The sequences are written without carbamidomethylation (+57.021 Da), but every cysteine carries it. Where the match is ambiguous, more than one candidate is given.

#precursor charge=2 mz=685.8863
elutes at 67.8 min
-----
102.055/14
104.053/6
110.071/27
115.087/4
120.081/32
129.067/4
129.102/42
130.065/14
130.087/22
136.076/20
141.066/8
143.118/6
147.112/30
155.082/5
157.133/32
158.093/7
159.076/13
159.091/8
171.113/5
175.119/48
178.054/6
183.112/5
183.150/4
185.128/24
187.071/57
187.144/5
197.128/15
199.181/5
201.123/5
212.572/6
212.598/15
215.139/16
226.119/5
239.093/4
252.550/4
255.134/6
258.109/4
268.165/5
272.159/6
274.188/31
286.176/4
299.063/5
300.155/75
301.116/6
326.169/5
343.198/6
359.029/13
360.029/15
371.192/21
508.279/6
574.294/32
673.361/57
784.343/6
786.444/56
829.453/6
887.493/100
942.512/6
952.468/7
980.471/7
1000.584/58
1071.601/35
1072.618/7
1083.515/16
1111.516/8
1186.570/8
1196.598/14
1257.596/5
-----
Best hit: GELALTLVNGEVR, secure
Molecular formula: C59H103N17O20; Matched intensity: 59%; Cleavages seen: 9 of 12; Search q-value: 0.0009; Residues the ladder does not order: G1-E2, N9-E11
Matched peaks: 887.493: y8, 300.155: b3, 1000.584: y9, 187.071: b2, 673.361: y6, 786.444: y7, 175.119: y1, 574.294: y5, 157.133: LA-CO internal, 274.188: y2, 185.128: LA internal, 371.192: b4, 215.139: LT internal, 197.128: LT-H2O internal, 102.055: imm. E, 159.076: a2, 158.093: y1-NH3, 272.159: a3, 343.198: a4, 301.116: NGE internal, 268.165: ALT-H2O internal, 187.144: LT-CO internal, 286.176: ALT internal

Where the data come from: This sample is of Hyphomicrobium sp. MC8b origin. Conditions of this sample: strain: MC8b; material: cells; medium: mineral minimal medium; time: exponential phase; genome: PRJEB40967. Proteolytic enzyme: trypsin. Acquisition was done on Q Exactive HF.